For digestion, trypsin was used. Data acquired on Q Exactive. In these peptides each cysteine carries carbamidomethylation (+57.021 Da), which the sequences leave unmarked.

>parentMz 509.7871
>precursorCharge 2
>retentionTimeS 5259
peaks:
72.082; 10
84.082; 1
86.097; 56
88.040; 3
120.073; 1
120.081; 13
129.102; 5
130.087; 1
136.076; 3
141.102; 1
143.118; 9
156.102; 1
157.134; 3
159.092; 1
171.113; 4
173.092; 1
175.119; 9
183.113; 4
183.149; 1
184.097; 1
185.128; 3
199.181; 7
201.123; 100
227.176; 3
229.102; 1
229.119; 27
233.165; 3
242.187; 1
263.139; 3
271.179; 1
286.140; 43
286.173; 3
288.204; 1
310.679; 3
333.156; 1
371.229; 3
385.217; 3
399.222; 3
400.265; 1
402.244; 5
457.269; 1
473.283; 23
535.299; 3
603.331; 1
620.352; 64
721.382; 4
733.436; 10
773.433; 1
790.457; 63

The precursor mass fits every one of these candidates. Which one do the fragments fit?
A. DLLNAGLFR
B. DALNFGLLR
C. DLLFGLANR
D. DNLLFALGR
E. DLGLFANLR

E fits best. Matched b and y fragment ions: 3 for A, 2 for B, 4 for C, 1 for D and 11 for E.

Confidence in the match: 99%
Fragment annotation: 201.123: a(2), 620.352: y(5), 790.457: y(7), 86.097: Imm-L/I, 286.140: b(3), 229.119: b(2), 473.283: y(4), 120.081: Imm-F, 733.436: y(6), 143.118: int LG-CO, 175.119: y(1), 402.244: y(3), 171.113: int LG, 371.229: a(4), 310.679: y(5)++, 88.040: a(1), 385.217: y(3)-NH3, 399.222: b(4), 288.204: y(2), 603.331: y(5)-NH3, 773.433: y(7)-NH3, 333.156: int FAN, 271.179: y(2)-NH3